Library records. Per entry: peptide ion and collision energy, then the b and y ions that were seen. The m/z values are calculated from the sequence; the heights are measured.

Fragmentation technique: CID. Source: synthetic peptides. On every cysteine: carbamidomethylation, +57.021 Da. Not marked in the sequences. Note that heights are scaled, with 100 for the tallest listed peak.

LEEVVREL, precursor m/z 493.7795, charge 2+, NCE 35
243.1339 60 <b2> / 261.1445 5 <y2> / 363.7109 3 <b6++> / 372.1765 23 <b3> / 372.7162 2 <y6++> /
417.2456 29 <y3> / 428.2322 27 <b7++> / 437.2375 9 <y7++> / 471.2449 44 <b4> / 516.3140 38 <y4> /
570.3134 12 <b5> / 615.3824 29 <y5> / 726.4145 21 <b6> / 744.4250 100 <y6> / 855.4570 11 <b7> /
873.4677 4 <y7>

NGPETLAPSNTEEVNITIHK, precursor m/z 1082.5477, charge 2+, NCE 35
398.1670 2 <b4> / 498.3035 6 <y4> / 499.2147 1 <b5> / 611.3875 1 <y5> / 612.2988 2 <b6> /
649.3409 3 <y11++> / 683.3359 5 <b7> / 725.4304 6 <y6> / 741.3834 3 <y13++> / 776.9019 1 <y14++> /
824.4988 3 <y7> / 953.5414 4 <y8> / 981.4636 1 <b10> / 997.0154 5 <y18++> / 1009.4949 5 <b19++> /
1025.5262 5 <y19++> / 1183.6317 3 <y10> / 1297.6747 2 <y11> / 1340.5964 2 <b13> / 1384.7067 2 <y12> /
1439.6649 2 <b14> / 1481.7594 100 <y13> / 1552.7965 31 <y14> / 1553.7078 16 <b15> / 1665.8806 5 <y15> /
1666.7919 6 <b16> / 1766.9283 1 <y16> / 1767.8396 3 <b17> / 1880.9236 1 <b18>

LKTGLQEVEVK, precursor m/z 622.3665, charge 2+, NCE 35
242.1863 20 <b2> / 246.1812 14 <y2> / 343.2340 6 <b3> / 366.2003 2 <y6++> / 375.2238 4 <y3> /
400.2554 2 <b4> / 435.2582 1 <b8++> / 474.2922 10 <y4> / 499.7795 5 <b9++> / 501.7769 6 <y9++> /
513.3395 9 <b5> / 549.3137 9 <b10++> / 565.8244 32 <y10++> / 603.3348 47 <y5> / 641.3981 7 <b6> /
731.3934 16 <y6> / 770.4407 19 <b7> / 844.4775 8 <y7> / 869.5091 17 <b8> / 901.4989 28 <y8> /
998.5517 34 <b9> / 1002.5466 100 <y9> / 1097.6201 17 <b10>

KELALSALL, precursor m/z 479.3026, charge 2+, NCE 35
245.1860 20 <y2> / 316.2231 4 <y3> / 357.2133 16 <b7++> / 371.2289 6 <b3> / 403.2551 50 <y4> /
413.7553 85 <b8++> / 442.2660 12 <b4> / 516.3392 8 <y5> / 555.3501 81 <b5> / 587.3763 5 <y6> /
642.3821 10 <b6> / 700.4603 2 <y7> / 713.4192 79 <b7> / 826.5033 100 <b8>

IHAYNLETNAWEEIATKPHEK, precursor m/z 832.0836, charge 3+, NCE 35
251.1503 5 <b2> / 322.1874 4 <b3> / 462.2691 2 <y8++> / 485.2507 2 <b4> / 510.2671 8 <y4> /
526.7904 3 <y9++> / 528.7591 1 <b9++> / 591.3117 2 <y10++> / 599.2936 3 <b5> / 638.3621 4 <y5> /
657.3173 2 <b11++> / 684.3513 3 <y11++> / 712.3777 6 <b6> / 719.8699 3 <y12++> / 721.8386 2 <b12++> /
739.4097 10 <y6> / 776.8914 5 <y13++> / 786.3599 5 <b13++> / 810.4468 12 <y7> / 841.4203 2 <b7> /
878.4205 1 <b15++> / 891.9365 7 <y15++> / 923.5309 4 <y8> / 928.9443 2 <b16++> / 942.4680 2 <b8> /
948.4785 8 <y16++> / 992.9918 4 <b17++> / 1005.5000 14 <y17++> / 1052.5735 6 <y9> / 1056.5109 1 <b9> /
1087.0316 34 <y18++> / 1110.0476 2 <b19++> / 1122.5502 100 <y19++> / 1127.5480 4 <b10> / 1174.5690 3 <b20++> /
1181.6161 3 <y10> / 1313.6273 1 <b11>

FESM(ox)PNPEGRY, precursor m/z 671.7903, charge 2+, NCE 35
277.1183 9 <b2> / 338.1823 2 <y2> / 364.1503 7 <b3> / 395.2037 12 <y3> / 416.7010 5 <y7++> /
490.2187 5 <y8++> / 511.1857 17 <b4> / 524.2463 2 <y4> / 533.7347 15 <y9++> / 581.2533 18 <b10++> /
621.2991 34 <y5> / 722.2814 10 <b6> / 735.3420 4 <y6> / 832.3948 100 <y7> / 948.3768 5 <b8> /
979.4302 5 <y8> / 1066.4623 18 <y9>

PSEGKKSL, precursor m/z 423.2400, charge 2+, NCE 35
132.1019 4 <y1> / 185.0921 42 <b2> / 219.1339 38 <y2> / 314.1347 85 <b3> / 331.1976 58 <y6++> /
347.2289 31 <y3> / 357.6927 85 <b7++> / 371.1561 27 <b4> / 374.7136 81 <y7++> / 475.3239 8 <y4> /
499.2511 42 <b5> / 532.3453 69 <y5> / 627.3461 65 <b6> / 661.3879 92 <y6> / 714.3781 8 <b7> /
748.4199 100 <y7>